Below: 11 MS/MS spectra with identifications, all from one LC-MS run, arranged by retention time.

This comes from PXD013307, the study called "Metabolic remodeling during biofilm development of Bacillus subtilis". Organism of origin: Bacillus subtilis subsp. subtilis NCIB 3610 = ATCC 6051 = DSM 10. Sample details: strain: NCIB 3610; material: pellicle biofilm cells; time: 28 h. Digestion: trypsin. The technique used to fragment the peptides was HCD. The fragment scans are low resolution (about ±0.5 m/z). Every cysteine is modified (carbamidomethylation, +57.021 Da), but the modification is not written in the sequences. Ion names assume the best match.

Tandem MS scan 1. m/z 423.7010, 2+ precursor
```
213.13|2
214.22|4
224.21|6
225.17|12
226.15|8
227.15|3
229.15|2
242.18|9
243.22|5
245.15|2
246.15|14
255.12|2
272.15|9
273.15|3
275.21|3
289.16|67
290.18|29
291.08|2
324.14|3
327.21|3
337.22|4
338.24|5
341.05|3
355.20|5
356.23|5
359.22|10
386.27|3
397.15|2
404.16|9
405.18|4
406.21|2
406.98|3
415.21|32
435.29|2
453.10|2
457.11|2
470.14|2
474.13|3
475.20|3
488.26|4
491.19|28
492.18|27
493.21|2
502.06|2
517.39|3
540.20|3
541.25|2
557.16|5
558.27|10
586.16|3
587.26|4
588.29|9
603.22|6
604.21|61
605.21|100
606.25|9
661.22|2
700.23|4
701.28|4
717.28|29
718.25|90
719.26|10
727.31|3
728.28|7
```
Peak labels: 246.15 = y2 +AR | 603.22 = y5 +DEL | 717.28 = y6 +N | 229.15 = y2-NH3 | 341.05 = b3-H2O | 359.22 = y3 or b3
Candidate peptides: {"ENDELAR": "85%"}

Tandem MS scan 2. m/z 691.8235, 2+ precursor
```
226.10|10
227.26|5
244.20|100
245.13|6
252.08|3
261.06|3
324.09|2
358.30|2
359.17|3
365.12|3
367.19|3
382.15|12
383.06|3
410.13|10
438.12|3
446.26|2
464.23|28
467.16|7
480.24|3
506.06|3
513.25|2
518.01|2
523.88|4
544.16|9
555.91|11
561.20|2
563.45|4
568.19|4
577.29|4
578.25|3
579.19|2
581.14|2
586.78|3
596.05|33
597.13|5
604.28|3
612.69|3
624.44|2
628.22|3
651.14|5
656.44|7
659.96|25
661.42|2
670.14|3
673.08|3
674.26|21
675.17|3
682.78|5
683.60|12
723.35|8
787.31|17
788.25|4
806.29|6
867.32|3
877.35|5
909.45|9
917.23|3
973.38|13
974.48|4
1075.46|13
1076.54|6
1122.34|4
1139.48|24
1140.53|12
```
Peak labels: 244.20 = y2 +PK | 359.17 = y3 +D | 506.06 = y4 +M[Oxidation] | 577.29 = y5 +A | 787.31 = y7 +PI | 973.38 = y9 +GE | 555.91 = y10++ +H | 612.69 = y11++ +N | 410.13 = b4 | 467.16 = b5 +G | 596.05 = b6 +E | 806.29 = b8 +PI | 877.35 = b9 +A | 1139.48 = b11 +M[Oxidation]D | 226.10 = y2-H2O | 1122.34 = b11-NH3 | 382.15 = a4 | 568.19 = a6 | 682.78 = p-H2O++ | 683.60 = p-NH3++ | 597.13 = b6 13C | 974.48 = y9 13C | 1140.53 = b11 13C
Candidate peptides: {"ASNHGEPIAM[Oxidation]DPK": "99%"}

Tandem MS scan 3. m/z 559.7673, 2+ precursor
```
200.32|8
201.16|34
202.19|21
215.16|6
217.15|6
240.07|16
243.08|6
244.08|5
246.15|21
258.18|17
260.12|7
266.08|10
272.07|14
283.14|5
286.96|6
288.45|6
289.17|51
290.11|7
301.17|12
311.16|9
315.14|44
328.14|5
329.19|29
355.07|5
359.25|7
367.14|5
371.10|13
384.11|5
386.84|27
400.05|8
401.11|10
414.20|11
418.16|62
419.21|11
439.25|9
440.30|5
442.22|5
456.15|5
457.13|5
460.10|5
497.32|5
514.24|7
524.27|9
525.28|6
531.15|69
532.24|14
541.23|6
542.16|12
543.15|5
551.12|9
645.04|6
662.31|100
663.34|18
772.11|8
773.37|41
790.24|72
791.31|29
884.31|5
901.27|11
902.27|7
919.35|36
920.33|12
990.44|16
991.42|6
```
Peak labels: 289.17 = y2 +NR | 418.16 = y3 +E | 662.31 = y5 +MI | 790.24 = y6 +Q | 919.35 = y7 +E | 990.44 = y8 +A | 329.19 = b4 | 457.13 = b5 +Q | 272.07 = y2-NH3 | 401.11 = y3-NH3 | 514.24 = y4-NH3 | 773.37 = y6-NH3 | 386.84 = y6-H2O++ | 311.16 = b4-H2O | 439.25 = b5-H2O | 301.17 = a4 | 531.15 = y4 or y9++ | 419.21 = y3 13C | 663.34 = y5 13C | 791.31 = y6 13C | 920.33 = y7 13C | 991.42 = y8 13C
Candidate peptides: {"GAAEQMIENR": "99%"}

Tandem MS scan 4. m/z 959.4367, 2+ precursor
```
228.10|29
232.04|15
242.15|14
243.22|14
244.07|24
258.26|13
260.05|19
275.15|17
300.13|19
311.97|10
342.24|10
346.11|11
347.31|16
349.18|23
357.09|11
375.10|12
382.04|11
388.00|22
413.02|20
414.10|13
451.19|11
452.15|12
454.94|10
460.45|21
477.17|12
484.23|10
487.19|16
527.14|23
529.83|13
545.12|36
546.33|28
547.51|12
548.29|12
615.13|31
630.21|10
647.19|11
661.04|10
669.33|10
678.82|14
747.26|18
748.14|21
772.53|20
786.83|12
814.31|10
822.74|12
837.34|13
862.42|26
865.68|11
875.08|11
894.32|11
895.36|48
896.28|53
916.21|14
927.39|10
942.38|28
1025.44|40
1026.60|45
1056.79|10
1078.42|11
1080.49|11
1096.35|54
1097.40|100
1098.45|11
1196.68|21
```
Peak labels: 275.15 = y2 +KK | 546.33 = y5 +SAL | 747.26 = y7 +SN | 862.42 = y8 +D | 1025.44 = y9 +Y | 1096.35 = y10 +A | 772.53 = y14++ | 375.10 = b4 | 228.10 = b3-H2O | 357.09 = b4-H2O | 545.12 = b6-H2O | 547.51 = y5 13C
Candidate peptides: {"STGEGMCVAYDSNSALKK": "99%"}

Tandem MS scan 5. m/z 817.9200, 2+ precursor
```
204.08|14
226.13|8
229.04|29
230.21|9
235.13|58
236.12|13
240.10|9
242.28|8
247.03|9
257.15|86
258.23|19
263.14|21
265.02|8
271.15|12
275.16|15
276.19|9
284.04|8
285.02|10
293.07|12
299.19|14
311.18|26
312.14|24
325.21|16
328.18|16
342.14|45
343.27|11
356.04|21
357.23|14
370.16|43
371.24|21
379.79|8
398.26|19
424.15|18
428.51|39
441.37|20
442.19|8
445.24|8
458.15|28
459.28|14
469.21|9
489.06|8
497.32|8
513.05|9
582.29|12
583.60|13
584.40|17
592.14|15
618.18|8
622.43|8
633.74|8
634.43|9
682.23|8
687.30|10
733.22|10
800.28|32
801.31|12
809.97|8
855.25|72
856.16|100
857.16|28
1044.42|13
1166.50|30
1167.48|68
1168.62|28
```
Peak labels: 458.15 = y4 | 855.25 = y7 +PHY | 1166.50 = y10 +PVD | 633.74 = y11++ +V | 257.15 = b4 | 370.16 = b5 +I | 469.21 = b6 +V | 229.04 = a4 | 342.14 = a5
Candidate peptides: {"AGGAIVPVDPHYPADR": "90%"}

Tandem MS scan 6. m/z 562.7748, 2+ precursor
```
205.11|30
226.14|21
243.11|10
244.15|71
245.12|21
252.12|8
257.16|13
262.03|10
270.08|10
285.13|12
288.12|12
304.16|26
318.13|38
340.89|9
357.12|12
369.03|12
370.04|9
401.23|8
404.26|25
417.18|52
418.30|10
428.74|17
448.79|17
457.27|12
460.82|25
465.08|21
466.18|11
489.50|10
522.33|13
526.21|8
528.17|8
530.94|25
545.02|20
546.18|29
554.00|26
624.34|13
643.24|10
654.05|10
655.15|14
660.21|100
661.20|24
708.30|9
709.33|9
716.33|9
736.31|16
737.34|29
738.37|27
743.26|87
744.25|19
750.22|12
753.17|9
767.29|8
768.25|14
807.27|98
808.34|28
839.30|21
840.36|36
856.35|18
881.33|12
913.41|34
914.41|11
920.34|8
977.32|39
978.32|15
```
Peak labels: 304.16 = y2 +ER | 417.18 = y3 +L | 546.18 = y4 +E | 660.21 = y5 +N | 807.27 = y6 +M[Oxidation] | 404.26 = y6++ | 920.34 = y7 +I | 460.82 = y7++ | 977.32 = y8 +G | 205.11 = b2 +FG | 318.13 = b3 +I | 465.08 = b4 +M[Oxidation] | 708.30 = b6 +NE | 528.17 = y4-H2O | 643.24 = y5-NH3 | 418.30 = y3 13C | 661.20 = y5 13C | 808.34 = y6 13C | 978.32 = y8 13C
Candidate peptides: {"FGIM[Oxidation]NELER": "99%"}

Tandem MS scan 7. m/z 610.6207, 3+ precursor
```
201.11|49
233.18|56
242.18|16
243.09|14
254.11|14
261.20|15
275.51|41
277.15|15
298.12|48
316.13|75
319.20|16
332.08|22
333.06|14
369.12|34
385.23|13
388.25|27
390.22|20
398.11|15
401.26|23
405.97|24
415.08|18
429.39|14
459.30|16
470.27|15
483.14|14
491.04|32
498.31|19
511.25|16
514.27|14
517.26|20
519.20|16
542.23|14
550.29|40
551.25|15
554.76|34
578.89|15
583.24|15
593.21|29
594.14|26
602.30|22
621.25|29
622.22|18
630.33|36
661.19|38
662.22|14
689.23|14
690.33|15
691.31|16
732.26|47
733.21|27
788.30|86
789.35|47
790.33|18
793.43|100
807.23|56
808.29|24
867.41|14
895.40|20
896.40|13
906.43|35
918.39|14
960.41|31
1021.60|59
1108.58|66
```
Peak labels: 275.51 = y4++ | 621.25 = y5 +A | 807.23 = y7 +GE | 385.23 = b3 +RDI | 661.19 = b5 +FE | 732.26 = b6 +A | 895.40 = b7 +Y | 689.23 = b12++ | 459.30 = y8-H2O++ | 254.11 = b2-H2O | 662.22 = b5 13C | 808.29 = y7 13C | 896.40 = b7 13C
Candidate peptides: {"RDIFEAYQGEAPYDR": "99%"}

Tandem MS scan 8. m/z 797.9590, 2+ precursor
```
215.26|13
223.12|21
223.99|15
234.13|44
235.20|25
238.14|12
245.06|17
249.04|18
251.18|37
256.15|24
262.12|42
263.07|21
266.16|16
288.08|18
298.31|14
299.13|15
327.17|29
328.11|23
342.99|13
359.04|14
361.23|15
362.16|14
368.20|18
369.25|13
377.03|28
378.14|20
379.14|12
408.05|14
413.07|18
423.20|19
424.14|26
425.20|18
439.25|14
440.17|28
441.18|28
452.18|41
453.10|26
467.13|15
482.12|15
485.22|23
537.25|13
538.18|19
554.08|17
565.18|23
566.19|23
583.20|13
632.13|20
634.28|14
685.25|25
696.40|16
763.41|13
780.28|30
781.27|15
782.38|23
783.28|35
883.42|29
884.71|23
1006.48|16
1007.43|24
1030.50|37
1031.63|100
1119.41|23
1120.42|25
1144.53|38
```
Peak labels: 288.08 = y2 +LR | 685.25 = y6 | 782.38 = y7 +P | 883.42 = y8 +T | 1030.50 = y9 +F | 452.18 = b4 | 565.18 = b5 +L | 1006.48 = b9-NH3 | 424.14 = a4 | 537.25 = a5
Candidate peptides: {"SVQHLFTPIVGQLR": "90%"}

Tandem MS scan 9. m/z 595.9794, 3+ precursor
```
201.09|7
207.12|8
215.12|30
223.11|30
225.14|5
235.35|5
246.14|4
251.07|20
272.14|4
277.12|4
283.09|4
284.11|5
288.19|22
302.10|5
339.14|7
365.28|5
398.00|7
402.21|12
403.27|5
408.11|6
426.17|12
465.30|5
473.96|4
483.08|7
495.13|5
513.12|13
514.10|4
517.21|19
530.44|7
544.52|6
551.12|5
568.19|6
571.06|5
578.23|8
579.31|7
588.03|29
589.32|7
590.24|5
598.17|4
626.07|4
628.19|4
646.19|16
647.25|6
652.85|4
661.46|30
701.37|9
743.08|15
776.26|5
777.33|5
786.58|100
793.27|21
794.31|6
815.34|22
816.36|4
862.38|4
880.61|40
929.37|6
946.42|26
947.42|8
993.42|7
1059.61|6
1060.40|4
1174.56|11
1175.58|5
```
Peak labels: 246.14 = y2 +VK | 402.21 = y3 +R | 517.21 = y4 +D | 701.37 = y6 +LA | 815.34 = y7 +N | 408.11 = y7++ | 946.42 = y8 +M | 1059.61 = y9 +I | 530.44 = y9++ | 1174.56 = y10 +D | 588.03 = y10++ | 661.46 = y11++ +F | 743.08 = y12++ +Y | 786.58 = y13++ +S | 215.12 = b2 +TL | 302.10 = b3 +S | 929.37 = y8-NH3 | 284.11 = b3-H2O | 816.36 = y7 13C | 947.42 = y8 13C | 1175.58 = y10 13C
Candidate peptides: {"TLSYFDIMNLADRVK": "99%"}

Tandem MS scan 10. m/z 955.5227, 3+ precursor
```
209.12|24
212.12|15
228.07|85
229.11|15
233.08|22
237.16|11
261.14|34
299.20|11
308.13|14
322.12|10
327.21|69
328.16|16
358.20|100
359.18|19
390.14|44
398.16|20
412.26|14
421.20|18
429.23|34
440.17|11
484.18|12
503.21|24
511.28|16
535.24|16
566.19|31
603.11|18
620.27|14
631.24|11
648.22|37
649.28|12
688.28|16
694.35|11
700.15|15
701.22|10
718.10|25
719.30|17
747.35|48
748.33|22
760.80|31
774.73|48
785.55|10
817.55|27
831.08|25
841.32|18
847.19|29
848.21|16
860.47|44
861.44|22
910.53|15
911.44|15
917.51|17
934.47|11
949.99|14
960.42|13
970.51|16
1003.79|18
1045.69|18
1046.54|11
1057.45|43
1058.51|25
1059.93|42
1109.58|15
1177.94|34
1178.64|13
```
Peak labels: 261.14 = y2 +NK | 358.20 = y3 +P | 429.23 = y4 +A | 566.19 = y5 +H | 694.35 = y6 +Q | 841.32 = y7 +F | 421.20 = y7++ | 970.51 = y8 +E | 1057.45 = y9 +S | 910.53 = y15++ | 1059.93 = y18++ +LGK | 1109.58 = y19++ +V | 1177.94 = y20++ +H | 228.07 = b2 +LN | 327.21 = b3 +V | 440.17 = b4 +L | 511.28 = b5 +A | 648.22 = b6 +H | 747.35 = b7 +V | 860.47 = b8 +L | 917.51 = b9 +G | 1045.69 = b10 +K | 718.10 = b13++ +PYE | 774.73 = b14++ +I | 831.08 = b15++ +I | 299.20 = a3 | 412.26 = a4 or y4-NH3 | 359.18 = y3 13C | 649.28 = b6 13C | 748.33 = b7 13C | 861.44 = b8 13C | 1046.54 = b10 13C | 1058.51 = y9 13C
Candidate peptides: {"LNVLAHVLGKPYEIIFSEFQHAPNK": "99%"}

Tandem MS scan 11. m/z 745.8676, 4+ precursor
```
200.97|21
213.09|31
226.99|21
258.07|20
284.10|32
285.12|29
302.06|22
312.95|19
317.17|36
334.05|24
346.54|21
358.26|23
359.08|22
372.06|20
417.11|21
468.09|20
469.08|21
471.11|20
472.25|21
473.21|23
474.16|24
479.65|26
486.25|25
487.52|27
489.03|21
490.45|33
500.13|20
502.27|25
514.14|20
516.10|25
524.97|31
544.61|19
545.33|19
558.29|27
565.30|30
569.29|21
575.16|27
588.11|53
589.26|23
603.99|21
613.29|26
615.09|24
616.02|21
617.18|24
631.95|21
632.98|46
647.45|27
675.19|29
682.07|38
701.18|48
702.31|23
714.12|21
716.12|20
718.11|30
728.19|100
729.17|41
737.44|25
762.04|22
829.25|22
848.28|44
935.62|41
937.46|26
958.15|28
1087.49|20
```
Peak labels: 317.17 = y3 +IGK | 473.21 = y5 +GV | 588.11 = y6 +D | 701.18 = y7 +L | 848.28 = y8 +F | 935.62 = y9 +S | 468.09 = y9++ | 524.97 = y10++ +L | 675.19 = y13++ +STL | 716.12 = b6 | 829.25 = b7 +L | 958.15 = b8 +E | 479.65 = b8++ | 284.10 = a3 | 589.26 = y6 13C | 702.31 = y7 13C
Candidate peptides: {"SSHCPFLEEPDAFNSTLLSFLDGVIGK": "99%"}